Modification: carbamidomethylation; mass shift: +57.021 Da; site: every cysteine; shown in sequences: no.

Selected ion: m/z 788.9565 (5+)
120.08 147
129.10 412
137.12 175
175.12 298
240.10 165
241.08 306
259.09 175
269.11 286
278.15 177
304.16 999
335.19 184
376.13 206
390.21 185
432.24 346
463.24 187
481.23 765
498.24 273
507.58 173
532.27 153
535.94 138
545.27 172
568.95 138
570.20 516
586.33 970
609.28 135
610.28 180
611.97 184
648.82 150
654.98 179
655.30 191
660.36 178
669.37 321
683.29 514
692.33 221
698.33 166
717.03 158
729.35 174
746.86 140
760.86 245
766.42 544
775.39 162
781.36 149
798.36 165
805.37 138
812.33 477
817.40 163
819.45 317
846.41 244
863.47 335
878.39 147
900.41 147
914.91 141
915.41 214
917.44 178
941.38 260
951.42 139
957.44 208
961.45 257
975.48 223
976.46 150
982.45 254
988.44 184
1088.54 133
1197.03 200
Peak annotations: {"175.12": "y1", "241.08": "int. EE-H2O", "259.09": "int. EE", "335.19": "y6-H3PO4^2", "376.13": "int. PPT[+79.9663]", "390.21": "y3", "432.24": "y8-H3PO4^2", "463.24": "b8^2", "481.23": "y8^2", "507.58": "b13^3", "568.95": "b15^3", "586.33": "y5", "611.97": "b16^3", "648.82": "b11^2", "654.98": "b17^3", "669.37": "y6-H3PO4", "692.33": "b12^2", "760.86": "b13^2", "766.42": "y7-H3PO4", "798.36": "b21^3", "817.40": "b14^2", "863.47": "y8-H3PO4", "917.44": "b16^2", "951.42": "b25^3", "961.45": "y8", "1088.54": "b9", "1197.03": "b21^2"}
Match: NRPGLSYHYAHSHLAEEEGEDKEDSQPPT[+79.9663]PVSQR [firm]
Calculated mass: 3939.7450 Da
Share of listed intensity explained: 45%
Cleavages seen: 15 of 33
Protein's organism: Homo sapiens
Order taken from the database: N1-H8, A10-H11, E18-D21, K22-S25, P27-T29, P30-V31, S32-Q33

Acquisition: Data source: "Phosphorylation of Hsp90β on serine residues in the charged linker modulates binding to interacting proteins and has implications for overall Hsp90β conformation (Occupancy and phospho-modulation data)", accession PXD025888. The sample was prepared from Homo sapiens. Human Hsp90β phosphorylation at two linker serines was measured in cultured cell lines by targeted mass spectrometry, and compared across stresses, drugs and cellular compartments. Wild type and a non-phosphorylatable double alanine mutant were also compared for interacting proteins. Which instrument? Orbitrap Fusion.